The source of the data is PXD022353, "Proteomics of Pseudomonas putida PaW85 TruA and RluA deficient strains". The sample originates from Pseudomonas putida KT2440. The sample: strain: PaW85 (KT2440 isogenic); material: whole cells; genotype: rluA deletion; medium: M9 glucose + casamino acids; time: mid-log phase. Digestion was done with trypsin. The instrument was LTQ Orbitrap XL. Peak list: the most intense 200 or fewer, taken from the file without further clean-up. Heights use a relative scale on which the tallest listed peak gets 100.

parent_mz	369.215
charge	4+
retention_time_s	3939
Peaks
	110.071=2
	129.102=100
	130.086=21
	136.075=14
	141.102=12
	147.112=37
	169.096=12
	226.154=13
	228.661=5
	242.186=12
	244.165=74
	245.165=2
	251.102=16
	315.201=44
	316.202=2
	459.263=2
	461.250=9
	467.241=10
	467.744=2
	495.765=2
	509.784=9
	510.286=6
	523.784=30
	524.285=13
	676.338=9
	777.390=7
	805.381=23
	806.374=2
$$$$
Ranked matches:
- LKEIYRNEIAPK (confidence 99%)
Mods: none
Chemical formula: C67H112N18O19
Calculated mass: 1472.8351 Da
Share of listed intensity explained: 80%
Backbone bonds with an ion: 7 of 11
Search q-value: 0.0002
Source protein: Large ribosomal subunit protein uL5 (rplE, Q88QM3)
Taxon: Pseudomonas putida
Neutral mass: 1472.831 Da
Order not shown by the fragments: L1-K2, E3-I4, Y5-N7
Fragment assignments: 129.102 y1-H2O; 130.086 y1-NH3; 136.075 Imm-Y; 141.102 internal AP-CO; 147.112 y1; 169.096 internal AP; 226.154 y2-H2O; 242.186 b2; 244.165 y2; 245.165 y2 13C; 315.201 y3; 316.202 y3 13C; 459.263 b7 2+; 495.765 y8 2+; 523.784 b8 2+; 524.285 b8 2+ 13C